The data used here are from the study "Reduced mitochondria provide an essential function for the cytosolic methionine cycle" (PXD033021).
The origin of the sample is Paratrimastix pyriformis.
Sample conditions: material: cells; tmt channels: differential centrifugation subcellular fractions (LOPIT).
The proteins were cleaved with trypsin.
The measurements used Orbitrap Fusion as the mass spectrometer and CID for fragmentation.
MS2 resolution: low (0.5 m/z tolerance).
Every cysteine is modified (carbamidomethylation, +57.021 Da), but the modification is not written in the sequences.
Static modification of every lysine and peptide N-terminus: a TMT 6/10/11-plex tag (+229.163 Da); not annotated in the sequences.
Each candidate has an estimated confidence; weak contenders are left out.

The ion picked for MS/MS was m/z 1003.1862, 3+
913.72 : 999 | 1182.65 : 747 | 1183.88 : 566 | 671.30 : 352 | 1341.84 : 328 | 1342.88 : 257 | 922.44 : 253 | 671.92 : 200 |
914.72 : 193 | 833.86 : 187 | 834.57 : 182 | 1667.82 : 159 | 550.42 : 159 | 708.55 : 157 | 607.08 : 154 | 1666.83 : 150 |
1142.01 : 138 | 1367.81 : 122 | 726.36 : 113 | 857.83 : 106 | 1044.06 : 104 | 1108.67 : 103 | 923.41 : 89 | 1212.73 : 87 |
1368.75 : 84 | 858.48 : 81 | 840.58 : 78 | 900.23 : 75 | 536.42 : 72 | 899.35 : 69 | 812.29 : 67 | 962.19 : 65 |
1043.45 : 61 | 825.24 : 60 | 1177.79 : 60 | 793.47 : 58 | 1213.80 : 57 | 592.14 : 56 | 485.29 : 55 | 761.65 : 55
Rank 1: LVHEPFFIEPTTGQPYPVATDTYR, 90%
PTMs: only the fixed ones; Calculated mass: 3006.5330 Da; Bond coverage: 9 of 23; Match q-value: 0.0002; Observed mass: 3006.537 Da
Fragment ions: 536.42 (y4-H2O); 550.42 (b7(2+)); 592.14 (y10(2+)); 607.08 (b8(2+)); 671.30 (b9(2+)); 708.55 (b4); 726.36 (y6); 833.86 (y15(2+)); 840.58 (b13-H2O(2+)); 913.72 (b14(2+)); 922.44 (y8); 923.41 (y8 M+1); 962.19 (b15(2+)); 1043.45 (b16(2+)); 1182.65 (y10); 1212.73 (b8); 1213.80 (b8 M+1); 1341.84 (b9); 1342.88 (b9 M+1); 1367.81 (y12); 1368.75 (y12 M+1); 1666.83 (y15); 1667.82 (y15 M+1)